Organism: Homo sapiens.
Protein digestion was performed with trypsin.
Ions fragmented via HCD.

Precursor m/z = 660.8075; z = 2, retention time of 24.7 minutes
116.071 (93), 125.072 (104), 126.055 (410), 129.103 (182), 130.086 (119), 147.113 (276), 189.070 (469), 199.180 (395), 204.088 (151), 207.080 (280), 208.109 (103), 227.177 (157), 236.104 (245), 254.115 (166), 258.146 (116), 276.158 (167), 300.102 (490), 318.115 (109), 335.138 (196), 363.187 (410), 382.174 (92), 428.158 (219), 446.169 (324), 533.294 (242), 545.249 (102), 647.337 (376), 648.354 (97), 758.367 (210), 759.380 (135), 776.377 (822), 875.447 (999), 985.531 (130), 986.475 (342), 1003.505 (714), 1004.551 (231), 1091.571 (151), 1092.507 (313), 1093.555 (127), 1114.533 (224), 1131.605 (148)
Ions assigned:
- y1, 147.11
- y2, 276.16
- y3, 363.19
- y5, 533.29
- y6, 647.34
- y7, 776.38
- y8, 875.45
- y9, 1003.51
- b2, 318.12
- b3, 446.17
- b4, 545.25
- y1-H2O, 129.10
- y1-NH3, 130.09
- y2-H2O, 258.15
- y7-H2O, 758.37
- y9-NH3, 986.48
- y10-NH3, 1114.53
- b2-CH4SO, 254.12
- b2-H2O, 300.10
- b3-CH4SO, 382.17
- b3-H2O, 428.16
Sequence: (ac)-M(ox)QQVENGLSEK 99%
Modified residues: acetylation on the N-terminus and oxidation on M1
Monoisotopic mass: 1319.6027 Da
Error: -1.7 ppm
Intensity explained: 63%
Cleavages seen: 8 of 10
Protein: Plasma serine protease inhibitor (SERPINA5, P05154)
Residues the ladder does not order: M1-Q2, G7-L8